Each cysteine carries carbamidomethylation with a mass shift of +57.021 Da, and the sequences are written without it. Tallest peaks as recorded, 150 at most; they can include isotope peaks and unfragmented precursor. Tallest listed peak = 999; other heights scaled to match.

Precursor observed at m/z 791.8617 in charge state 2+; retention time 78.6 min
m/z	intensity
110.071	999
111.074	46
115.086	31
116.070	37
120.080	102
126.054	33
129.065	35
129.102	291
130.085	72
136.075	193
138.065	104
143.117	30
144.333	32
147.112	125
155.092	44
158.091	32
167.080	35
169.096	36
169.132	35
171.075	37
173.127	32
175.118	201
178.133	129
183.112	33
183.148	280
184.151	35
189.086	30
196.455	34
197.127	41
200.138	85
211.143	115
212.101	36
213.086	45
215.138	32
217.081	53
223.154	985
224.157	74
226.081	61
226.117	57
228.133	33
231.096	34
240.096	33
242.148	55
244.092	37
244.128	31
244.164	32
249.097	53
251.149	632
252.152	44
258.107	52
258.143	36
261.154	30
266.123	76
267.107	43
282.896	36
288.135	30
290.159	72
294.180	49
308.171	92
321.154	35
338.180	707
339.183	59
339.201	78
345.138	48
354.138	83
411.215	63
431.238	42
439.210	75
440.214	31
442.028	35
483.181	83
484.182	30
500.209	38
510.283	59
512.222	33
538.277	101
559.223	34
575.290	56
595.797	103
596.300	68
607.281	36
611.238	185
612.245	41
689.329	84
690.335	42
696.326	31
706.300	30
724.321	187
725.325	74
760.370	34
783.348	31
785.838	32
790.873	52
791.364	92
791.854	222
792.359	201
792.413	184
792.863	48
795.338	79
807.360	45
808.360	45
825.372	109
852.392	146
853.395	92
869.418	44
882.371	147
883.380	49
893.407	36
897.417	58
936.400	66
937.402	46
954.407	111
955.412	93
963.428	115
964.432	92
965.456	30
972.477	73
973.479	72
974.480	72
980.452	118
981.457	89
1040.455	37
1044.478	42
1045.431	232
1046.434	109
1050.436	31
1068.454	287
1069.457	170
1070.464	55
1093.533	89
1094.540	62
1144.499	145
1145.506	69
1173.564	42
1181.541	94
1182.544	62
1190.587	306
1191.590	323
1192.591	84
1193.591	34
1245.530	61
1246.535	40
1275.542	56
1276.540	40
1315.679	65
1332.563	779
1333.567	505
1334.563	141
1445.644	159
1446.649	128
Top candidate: HIGMVYSGMGPDYR [almost certain, 99%]
Calculated mass: 1581.7068 Da
Explained intensity: 50%
Cleavages seen: 10 of 13
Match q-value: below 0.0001
Source protein: Proteasome subunit alpha type-2 (PSMA2, A0A671W6H0)
Position in protein: 72-85
Organism: Sparus aurata
Matched peaks: [(175.118, "y1"), (338.180, "y2"), (607.281, "y5"), (795.338, "y7"), (882.371, "y8"), (1045.431, "y9"), (1144.499, "y10"), (1275.542, "y11"), (1332.563, "y12"), (1445.644, "y13"), (251.149, "b2"), (308.171, "b3"), (439.210, "b4"), (538.277, "b5"), (1245.530, "b12"), (158.091, "y1-NH3"), (321.154, "y2-NH3"), (290.159, "b3-H2O"), (223.154, "a2"), (411.215, "a4"), (510.283, "a5"), (783.348, "parent-NH3(2+)"), (791.854, "parent(2+)"), (213.086, "int PD"), (288.135, "int GMV"), (110.071, "imm H"), (136.075, "imm Y"), (111.074, "imm H 13C"), (224.157, "a2 13C"), (252.152, "b2 13C"), (339.183, "y2 13C"), (440.214, "b4 13C"), (792.359, "parent(2+) 13C"), (792.863, "parent(2+) 13C2"), (883.380, "y8 13C"), (1046.434, "y9 13C"), (1145.506, "y10 13C"), (1246.535, "b12 13C"), (1276.540, "y11 13C"), (1333.567, "y12 13C"), (1334.563, "y12 13C2"), (1446.649, "y13 13C")]
Probably co-isolated: SEHEQLTENIPIQYNSGHFK (3+), giving y1 147.112, b2 217.081, y2 294.180, b3 354.138, y3 431.238, b4 483.181, y5 575.290, b5 611.238, y6 689.329, b6 724.321, b7 825.372, y7 852.392, b8 954.407, y8 980.452, b9 1068.454, y9 1093.533, b10 1181.541, y10 1190.587

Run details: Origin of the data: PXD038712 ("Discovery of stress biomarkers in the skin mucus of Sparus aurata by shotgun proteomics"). Sample organism: Sparus aurata. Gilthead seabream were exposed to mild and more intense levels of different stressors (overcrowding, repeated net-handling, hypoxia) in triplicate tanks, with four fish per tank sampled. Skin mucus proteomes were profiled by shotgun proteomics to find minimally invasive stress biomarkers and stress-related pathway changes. Recorded for this sample: material: skin mucus; treatment: hypoxia. The protease here was trypsin. Instrument | Q Exactive.